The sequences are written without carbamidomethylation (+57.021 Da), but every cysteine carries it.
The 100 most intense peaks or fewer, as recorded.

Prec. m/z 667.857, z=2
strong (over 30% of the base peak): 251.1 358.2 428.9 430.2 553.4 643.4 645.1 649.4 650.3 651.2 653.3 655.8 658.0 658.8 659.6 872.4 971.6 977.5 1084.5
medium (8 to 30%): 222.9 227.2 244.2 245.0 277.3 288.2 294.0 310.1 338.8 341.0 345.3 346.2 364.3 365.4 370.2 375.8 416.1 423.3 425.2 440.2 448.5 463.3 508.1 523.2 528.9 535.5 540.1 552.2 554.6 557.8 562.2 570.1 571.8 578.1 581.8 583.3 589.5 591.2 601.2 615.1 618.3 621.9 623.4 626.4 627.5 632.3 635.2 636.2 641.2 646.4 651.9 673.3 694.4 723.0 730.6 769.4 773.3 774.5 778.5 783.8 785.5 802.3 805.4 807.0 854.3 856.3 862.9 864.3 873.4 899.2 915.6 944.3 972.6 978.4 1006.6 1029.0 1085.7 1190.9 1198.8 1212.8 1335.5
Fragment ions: 251.1 [b2], 346.2 [b3-H2O], 358.2 [y3], 364.3 [b3], 463.3 [b4], 562.2 [b5], 645.1 [y6], 658.8 [precursor-H2O++], 773.3 [y7], 805.4 [b7], 854.3 [y8-H2O], 872.4 [y8], 873.4 [y8 isotope], 971.6 [y9], 972.6 [y9 isotope], 977.5 [b9], 978.4 [b9 isotope], 1084.5 [y10], 1085.7 [y10 isotope]
Best match: HLIVVQDGDPNK
Match confidence: 0.99
Next best: n/a
Modified residues: none
Explained intensity: 32%
Backbone bonds with an ion: 7 of 11
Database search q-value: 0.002
From protein: UDP-arabinopyranose mutase (KP509_33G002800, A0A8T2QLW3)
Organism: Ceratopteris richardii

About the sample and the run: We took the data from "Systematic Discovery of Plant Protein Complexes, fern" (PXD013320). The sample was obtained from Ceratopteris richardii. Conditions of this sample: run type: fraction series; material: frond extract; extract: native extract, size exclusion chromatography. Proteolytic enzyme: trypsin. Spectra from Orbitrap Fusion. Low-resolution MS/MS; allow 0.5 m/z on fragment masses.